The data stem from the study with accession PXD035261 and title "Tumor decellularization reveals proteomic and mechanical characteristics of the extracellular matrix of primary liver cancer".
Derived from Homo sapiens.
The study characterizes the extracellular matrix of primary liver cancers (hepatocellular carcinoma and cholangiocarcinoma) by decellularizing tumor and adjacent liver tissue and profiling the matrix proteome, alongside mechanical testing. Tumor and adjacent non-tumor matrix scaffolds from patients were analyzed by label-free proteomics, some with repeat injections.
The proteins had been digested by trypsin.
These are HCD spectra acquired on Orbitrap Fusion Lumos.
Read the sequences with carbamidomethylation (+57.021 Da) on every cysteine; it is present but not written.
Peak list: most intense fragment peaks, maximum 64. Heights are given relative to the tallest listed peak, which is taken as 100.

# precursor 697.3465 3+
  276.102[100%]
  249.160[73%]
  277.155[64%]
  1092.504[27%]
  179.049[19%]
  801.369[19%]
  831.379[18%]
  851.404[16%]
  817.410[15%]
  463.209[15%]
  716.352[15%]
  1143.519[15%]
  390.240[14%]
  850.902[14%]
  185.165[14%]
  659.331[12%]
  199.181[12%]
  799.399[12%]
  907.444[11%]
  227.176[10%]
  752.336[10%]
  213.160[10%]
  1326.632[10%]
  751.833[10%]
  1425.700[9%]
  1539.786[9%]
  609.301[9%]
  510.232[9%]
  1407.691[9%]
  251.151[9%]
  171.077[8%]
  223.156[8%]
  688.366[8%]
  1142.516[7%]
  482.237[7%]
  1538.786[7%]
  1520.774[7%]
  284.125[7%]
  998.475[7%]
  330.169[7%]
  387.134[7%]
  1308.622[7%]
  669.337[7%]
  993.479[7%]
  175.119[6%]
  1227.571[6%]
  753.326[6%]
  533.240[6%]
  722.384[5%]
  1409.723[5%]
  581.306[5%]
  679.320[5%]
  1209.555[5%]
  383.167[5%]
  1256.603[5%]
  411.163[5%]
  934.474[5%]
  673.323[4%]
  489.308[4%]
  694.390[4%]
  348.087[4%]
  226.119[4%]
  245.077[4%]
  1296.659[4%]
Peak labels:
m/z 179.049: y1
m/z 185.165: int. IV-CO
m/z 199.181: int. LI-CO
m/z 213.160: int. IV
m/z 227.176: int. LI
m/z 249.160: a2
m/z 276.102: y2
m/z 277.155: b2
m/z 387.134: y3-H2O
m/z 390.240: b3
m/z 411.163: int. TDGH
m/z 489.308: b4
m/z 533.240: y4
m/z 688.366: int. PLEGYK
m/z 751.833: y13++
m/z 752.336: y13++ isotope
m/z 753.326: y6
m/z 801.369: y14++
m/z 850.902: y15++
m/z 851.404: y15++ isotope
m/z 907.444: y16++
m/z 1092.504: y9
m/z 1539.786: b14-H2O
Call: YLIVVTDGHPLEGYKEPC (prob. 99%)
PTMs: only the fixed ones; Calculated mass: 2089.0190 Da; Precursor error: -0.6 ppm; Cleavages seen: 9 of 17; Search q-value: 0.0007; Source protein: Collagen alpha-1(VI) chain (COL6A1, P12109); Protein positions: 152-169; Organism: Homo sapiens; Order taken from the database: Y1-L2, T6-H9, P10-E12, G13-Y14, K15-E16